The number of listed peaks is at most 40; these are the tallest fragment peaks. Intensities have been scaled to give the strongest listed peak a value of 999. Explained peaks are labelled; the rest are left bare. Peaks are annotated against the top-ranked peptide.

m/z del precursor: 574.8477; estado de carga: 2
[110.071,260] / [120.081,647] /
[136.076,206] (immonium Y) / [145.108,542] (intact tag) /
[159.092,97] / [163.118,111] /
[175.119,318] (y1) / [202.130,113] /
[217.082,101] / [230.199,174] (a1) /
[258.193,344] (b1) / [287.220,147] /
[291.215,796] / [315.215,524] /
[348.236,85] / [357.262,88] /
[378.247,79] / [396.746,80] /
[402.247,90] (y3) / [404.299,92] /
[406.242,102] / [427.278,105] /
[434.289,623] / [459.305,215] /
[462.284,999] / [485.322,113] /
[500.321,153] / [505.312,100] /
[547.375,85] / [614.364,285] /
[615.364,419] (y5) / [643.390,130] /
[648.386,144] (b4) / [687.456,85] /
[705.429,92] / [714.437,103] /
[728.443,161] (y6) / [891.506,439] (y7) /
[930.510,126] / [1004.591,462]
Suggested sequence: (itraq4)-LYLNVLNR
Match confidence: near certain, 99%
Modifications: an iTRAQ 4-plex tag on the N-terminus
Precursor error: -2.3 ppm
Source protein: Mitochondrial-processing peptidase subunit alpha (Pmpca, Q9DC61)
Residues whose order the peaks leave open: L6-N7

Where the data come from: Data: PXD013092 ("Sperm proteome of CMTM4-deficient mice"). This one is from Mus musculus. Protease used: trypsin. Note that the instrument was Q Exactive.